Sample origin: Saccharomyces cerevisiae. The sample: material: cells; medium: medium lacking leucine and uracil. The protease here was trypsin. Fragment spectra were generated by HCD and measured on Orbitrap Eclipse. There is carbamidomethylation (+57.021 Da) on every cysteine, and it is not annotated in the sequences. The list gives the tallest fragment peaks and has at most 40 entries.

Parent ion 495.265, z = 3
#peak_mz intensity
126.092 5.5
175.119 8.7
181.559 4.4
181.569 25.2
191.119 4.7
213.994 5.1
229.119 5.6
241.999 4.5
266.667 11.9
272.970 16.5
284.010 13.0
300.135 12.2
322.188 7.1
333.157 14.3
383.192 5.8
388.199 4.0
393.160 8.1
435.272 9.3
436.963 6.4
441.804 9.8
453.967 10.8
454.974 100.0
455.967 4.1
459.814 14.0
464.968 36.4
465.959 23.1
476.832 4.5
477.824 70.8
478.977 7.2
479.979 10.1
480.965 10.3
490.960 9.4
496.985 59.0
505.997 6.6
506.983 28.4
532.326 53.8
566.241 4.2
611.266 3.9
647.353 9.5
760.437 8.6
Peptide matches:
* AFNMFILDPIFR - confident, 99%
Theoretical neutral mass: 1482.7693 Da | Share of listed intensity explained: 21% | Cleavages seen: 8 of 11 | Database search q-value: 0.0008 | Protein match: Elongation factor 2 (EFT1, P32324) | Taxon: Saccharomyces cerevisiae
Assigned peaks: 175.12 y1, 191.12 a2, 266.67 y4++, 322.19 y2, 333.16 b3, 393.16 internal FNM, 435.27 y3, 532.33 y4, 611.27 b5, 647.35 y5, 760.44 y6